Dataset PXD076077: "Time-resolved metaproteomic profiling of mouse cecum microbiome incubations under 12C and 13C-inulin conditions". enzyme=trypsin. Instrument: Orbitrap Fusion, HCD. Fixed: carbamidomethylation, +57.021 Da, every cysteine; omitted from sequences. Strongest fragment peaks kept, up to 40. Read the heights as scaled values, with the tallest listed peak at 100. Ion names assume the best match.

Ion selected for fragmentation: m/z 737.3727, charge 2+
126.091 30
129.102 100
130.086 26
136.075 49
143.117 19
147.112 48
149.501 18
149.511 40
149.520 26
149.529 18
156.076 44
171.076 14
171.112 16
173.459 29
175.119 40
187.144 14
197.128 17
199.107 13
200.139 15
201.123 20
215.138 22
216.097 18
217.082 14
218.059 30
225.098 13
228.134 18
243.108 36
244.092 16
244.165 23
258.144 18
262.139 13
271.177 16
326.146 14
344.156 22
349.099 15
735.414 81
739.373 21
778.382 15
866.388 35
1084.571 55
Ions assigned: y1+ = 156.076, b2+ = 200.139, y2-H2O+ = 225.098, y2+ = 243.108, y3-H2O+ = 326.146, y3+ = 344.156
Peptide matches:
1) KASGMVVEASGLTSH: 80%
Neutral mass: 1472.731 Da